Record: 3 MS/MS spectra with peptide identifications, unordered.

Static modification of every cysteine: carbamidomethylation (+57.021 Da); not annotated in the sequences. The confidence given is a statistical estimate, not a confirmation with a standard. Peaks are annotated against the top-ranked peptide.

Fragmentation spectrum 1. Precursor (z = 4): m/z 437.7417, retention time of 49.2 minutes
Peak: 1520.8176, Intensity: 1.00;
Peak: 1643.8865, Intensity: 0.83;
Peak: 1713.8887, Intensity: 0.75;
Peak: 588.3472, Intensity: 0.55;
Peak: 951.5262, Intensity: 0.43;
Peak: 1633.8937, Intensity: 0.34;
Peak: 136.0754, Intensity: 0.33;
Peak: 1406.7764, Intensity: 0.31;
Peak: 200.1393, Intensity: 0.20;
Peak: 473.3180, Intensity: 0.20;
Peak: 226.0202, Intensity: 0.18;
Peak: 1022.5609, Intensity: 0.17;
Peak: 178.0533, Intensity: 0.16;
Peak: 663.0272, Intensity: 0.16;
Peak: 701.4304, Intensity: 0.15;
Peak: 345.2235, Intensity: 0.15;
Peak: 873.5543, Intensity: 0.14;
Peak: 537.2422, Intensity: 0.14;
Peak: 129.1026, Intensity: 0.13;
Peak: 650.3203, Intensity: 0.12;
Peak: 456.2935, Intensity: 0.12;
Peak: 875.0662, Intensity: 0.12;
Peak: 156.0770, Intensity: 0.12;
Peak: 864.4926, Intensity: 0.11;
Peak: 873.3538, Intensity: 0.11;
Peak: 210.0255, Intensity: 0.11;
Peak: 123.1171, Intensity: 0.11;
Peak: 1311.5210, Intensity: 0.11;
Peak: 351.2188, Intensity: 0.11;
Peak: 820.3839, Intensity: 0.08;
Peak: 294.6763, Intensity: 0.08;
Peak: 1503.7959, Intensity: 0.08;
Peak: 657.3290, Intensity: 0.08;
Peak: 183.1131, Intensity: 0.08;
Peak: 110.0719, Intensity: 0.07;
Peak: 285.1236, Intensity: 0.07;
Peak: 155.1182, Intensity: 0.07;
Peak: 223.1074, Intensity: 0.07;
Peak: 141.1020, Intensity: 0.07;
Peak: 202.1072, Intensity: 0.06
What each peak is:
m/z 136.08: immonium Y
m/z 200.14: a2
m/z 294.68: y5 2+
m/z 345.22: y3
m/z 351.22: y6 2+
m/z 456.29: y4-NH3
m/z 473.32: y4
m/z 588.35: y5
m/z 701.43: y6
m/z 864.49: y7
m/z 951.53: y8
m/z 1022.56: y9
m/z 1406.78: y12
m/z 1503.80: y13-NH3
m/z 1520.82: y13
m/z 1633.89: y14
Top hit: NLNDRLASYLDKVRA
Estimated probability: 0.99
Lower-ranked matches: none
Monoisotopic mass: 1746.9377 Da
Precursor mass error: +0.0 ppm
Intensity explained: 53%
Bond coverage: 10 of 14

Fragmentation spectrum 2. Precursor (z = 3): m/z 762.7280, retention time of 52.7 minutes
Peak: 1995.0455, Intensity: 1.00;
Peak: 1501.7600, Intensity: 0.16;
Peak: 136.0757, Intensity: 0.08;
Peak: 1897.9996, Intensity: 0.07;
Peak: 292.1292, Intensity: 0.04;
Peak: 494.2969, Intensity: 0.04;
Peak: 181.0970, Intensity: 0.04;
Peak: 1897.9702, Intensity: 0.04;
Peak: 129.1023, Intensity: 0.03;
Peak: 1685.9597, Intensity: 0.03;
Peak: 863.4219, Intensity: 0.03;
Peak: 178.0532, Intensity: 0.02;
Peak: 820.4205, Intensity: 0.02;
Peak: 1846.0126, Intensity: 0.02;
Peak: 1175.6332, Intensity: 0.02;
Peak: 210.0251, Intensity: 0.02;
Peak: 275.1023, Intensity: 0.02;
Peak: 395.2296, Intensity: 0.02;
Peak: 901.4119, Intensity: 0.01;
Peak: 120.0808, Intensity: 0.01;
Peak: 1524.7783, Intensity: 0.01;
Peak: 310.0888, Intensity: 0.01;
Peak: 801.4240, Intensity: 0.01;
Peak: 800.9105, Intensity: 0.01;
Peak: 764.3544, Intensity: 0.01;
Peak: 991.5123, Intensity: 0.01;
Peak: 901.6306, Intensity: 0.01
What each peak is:
m/z 136.08: immonium Y
m/z 275.10: b2-NH3
m/z 292.13: b2
m/z 310.09: y2
m/z 395.23: int(PPTV)
m/z 494.30: int(PPTVV)
m/z 764.35: y6
m/z 800.91: y15 2+
m/z 863.42: y7
m/z 991.51: y8
m/z 1175.63: y10
m/z 1501.76: y14
m/z 1898.00: y18
m/z 1995.05: y19
Top hit: YQPPTVVPGGDLAKVQRAVCM
Estimated probability: 0.90
Lower-ranked matches: none
Monoisotopic mass: 2285.1660 Da
Precursor mass error: -1.7 ppm
Intensity explained: 84%
Bond coverage: 9 of 20

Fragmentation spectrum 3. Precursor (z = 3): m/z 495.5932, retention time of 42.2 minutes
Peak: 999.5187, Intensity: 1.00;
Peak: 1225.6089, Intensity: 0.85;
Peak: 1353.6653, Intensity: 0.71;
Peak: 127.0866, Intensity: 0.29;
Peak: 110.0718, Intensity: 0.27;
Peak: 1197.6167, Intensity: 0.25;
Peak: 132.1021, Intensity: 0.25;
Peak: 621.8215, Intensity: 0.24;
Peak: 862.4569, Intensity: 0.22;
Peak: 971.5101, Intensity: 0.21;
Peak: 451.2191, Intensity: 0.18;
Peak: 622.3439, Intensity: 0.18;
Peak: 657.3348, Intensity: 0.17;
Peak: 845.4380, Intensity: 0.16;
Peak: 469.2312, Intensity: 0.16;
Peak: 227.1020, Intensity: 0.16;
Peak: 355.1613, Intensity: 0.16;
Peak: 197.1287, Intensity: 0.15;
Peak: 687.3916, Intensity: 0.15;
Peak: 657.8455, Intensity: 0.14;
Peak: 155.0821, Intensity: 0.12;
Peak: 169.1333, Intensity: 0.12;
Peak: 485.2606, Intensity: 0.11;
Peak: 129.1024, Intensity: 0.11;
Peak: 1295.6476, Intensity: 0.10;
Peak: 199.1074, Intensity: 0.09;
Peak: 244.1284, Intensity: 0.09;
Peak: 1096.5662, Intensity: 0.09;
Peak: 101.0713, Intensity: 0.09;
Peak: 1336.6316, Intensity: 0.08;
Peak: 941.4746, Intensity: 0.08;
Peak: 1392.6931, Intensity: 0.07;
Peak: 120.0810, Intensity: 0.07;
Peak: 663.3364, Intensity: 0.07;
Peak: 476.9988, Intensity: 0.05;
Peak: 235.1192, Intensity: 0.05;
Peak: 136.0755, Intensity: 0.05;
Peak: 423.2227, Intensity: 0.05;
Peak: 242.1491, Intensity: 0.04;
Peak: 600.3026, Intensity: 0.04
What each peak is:
m/z 101.07: immonium Q
m/z 110.07: immonium H
m/z 120.08: immonium F
m/z 127.09: a2
m/z 132.10: y1
m/z 136.08: immonium Y
m/z 155.08: b2
m/z 199.11: int(PE-CO)
m/z 227.10: int(PE)
m/z 235.12: int(HP)
m/z 242.15: y2-H2O
m/z 355.16: int(PEQ)
m/z 423.22: b7-NH3 2+
m/z 469.23: y4-NH3
m/z 657.33: y10-NH3 2+
m/z 845.44: b7-NH3
m/z 862.46: b7
m/z 999.52: b8
m/z 1096.57: b9
m/z 1197.62: a10
m/z 1225.61: b10
m/z 1336.63: b11-NH3
m/z 1353.67: b11
Top hit: GPYRQLFHPEQL
Estimated probability: 0.95
Lower-ranked matches: none
Monoisotopic mass: 1483.7572 Da
Precursor mass error: +0.4 ppm
Intensity explained: 72%
Bond coverage: 6 of 11

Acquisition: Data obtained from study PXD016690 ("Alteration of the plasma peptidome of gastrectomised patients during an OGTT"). organism=Homo sapiens. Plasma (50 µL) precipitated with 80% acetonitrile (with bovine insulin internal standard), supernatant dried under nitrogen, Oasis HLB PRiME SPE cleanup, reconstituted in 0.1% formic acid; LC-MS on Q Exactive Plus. Which protease was used? None; the peptides were measured undigested.